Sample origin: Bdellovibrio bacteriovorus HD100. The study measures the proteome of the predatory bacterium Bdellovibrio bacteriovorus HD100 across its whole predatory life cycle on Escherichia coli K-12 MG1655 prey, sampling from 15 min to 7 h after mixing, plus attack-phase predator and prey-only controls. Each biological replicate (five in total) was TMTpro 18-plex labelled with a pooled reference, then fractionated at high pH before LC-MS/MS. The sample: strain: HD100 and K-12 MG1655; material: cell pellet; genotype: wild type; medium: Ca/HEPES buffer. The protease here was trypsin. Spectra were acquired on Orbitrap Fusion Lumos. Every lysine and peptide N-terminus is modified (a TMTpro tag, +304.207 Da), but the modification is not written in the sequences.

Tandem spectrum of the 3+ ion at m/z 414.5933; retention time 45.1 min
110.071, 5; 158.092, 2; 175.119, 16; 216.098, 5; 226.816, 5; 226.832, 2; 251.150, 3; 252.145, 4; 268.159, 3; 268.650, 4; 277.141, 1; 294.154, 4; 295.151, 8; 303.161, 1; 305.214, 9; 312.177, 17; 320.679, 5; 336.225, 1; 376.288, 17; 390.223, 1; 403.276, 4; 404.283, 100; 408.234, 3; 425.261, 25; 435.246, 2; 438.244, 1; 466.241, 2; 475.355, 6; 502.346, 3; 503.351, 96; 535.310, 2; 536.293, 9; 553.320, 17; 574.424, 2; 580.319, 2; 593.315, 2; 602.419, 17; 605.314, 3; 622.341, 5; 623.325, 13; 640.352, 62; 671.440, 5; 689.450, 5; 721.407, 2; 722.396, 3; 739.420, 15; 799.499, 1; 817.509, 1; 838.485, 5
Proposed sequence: VVVSQLHR (prob. 99%)
Mods: only the fixed ones | Monoisotopic mass: 1240.7576 Da | Error: +0.3 ppm | Intensity explained: 93% | Bond coverage: 7 of 7 | Neutral mass: 1240.758 Da | Order not fixed by the main ion series: none
Ions assigned:
b1 404.283
b2 503.351
y5 640.352
y3 425.261
a1 376.288
y2 312.177
b3 602.419
y4 553.320
y1 175.119
y6 739.420
y5-NH3 623.325
whole tag 305.214
y4-NH3 536.293
y2-NH3 295.151
a2 475.355
y7 838.485
int. SQ 216.098
b4-H2O 671.440
y5++ 320.679
b4 689.450
H immonium 110.071
y5-H2O 622.341
y4-NH3++ 268.650
int. LH 251.150
y6-NH3 722.396
y3-NH3 408.234
int. SQLH 466.241
a3 574.424
y1-NH3 158.092
y4-H2O 535.310
y6-H2O 721.407
b5-H2O 799.499
b5 817.509